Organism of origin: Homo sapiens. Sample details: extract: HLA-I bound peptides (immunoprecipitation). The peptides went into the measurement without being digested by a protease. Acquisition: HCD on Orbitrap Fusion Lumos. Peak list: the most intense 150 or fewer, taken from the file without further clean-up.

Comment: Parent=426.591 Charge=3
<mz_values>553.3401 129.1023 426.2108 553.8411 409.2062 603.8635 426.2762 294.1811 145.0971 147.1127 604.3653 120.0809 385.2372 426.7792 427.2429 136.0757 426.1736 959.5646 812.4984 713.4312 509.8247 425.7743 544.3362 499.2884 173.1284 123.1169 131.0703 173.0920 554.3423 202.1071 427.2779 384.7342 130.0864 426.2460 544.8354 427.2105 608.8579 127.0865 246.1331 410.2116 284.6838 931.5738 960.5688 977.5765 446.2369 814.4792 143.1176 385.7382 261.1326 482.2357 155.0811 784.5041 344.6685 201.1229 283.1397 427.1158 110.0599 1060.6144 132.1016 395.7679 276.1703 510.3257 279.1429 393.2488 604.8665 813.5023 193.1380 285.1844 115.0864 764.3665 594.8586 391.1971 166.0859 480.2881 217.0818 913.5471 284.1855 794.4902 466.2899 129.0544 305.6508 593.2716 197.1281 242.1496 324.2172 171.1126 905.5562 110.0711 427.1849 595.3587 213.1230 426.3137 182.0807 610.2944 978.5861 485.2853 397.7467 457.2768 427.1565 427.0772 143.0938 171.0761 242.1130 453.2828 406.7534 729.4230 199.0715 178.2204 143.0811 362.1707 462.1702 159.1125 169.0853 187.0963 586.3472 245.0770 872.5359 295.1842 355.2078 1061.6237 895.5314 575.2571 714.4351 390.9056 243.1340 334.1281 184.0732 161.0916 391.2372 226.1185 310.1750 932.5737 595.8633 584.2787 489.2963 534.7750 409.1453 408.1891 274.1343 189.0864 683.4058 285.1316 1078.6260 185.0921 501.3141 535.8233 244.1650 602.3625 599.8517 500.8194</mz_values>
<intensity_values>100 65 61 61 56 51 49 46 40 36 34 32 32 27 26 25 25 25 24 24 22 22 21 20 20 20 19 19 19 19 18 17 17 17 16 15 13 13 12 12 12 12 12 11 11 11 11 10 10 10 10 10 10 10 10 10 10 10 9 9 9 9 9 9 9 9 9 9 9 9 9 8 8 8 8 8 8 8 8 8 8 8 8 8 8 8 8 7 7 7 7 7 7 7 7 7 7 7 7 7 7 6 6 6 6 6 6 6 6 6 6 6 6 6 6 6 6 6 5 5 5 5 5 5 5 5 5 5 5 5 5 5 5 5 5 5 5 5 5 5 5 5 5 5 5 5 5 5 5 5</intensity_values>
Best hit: ATSIDRLKVFK (prob. 99%)
Elemental formula: C58H100N16O16
Calculated mass: 1276.7503 Da
Explained intensity: 35%
Protein: Apolipoprotein L3 (APOL3, O95236)
Position in protein: 257-267
Organism: Homo sapiens
Order taken from the database: R6-K8
Peak annotations:
m/z 553.34: y9(2+)
m/z 129.10: y1-H2O
m/z 553.84: y9(2+) 13C
m/z 603.86: y10(2+)
m/z 294.18: y2
m/z 145.10: a2
m/z 147.11: y1
m/z 604.37: y10(2+) 13C
m/z 120.08: immonium F
m/z 509.82: y8(2+)
m/z 544.34: y9-H2O(2+)
m/z 173.09: b2
m/z 554.34: y9(2+) 13C2
m/z 130.09: y1-NH3
m/z 544.84: y9-H2O(2+) 13C
m/z 155.08: b2-H2O
m/z 395.77: y6(2+)
m/z 276.17: y2-H2O
m/z 510.33: y8(2+) 13C
m/z 393.25: y3
m/z 604.87: y10(2+) 13C2
m/z 594.86: y10-H2O(2+)
m/z 197.13: y3(2+)
m/z 905.56: y7
m/z 595.36: y10-H2O(2+) 13C
m/z 242.11: b3-H2O
m/z 453.28: y7(2+)
m/z 295.18: y2 13C
m/z 595.86: y10-H2O(2+) 13C2
m/z 501.31: y8-NH3(2+)
m/z 500.82: y8-H2O(2+)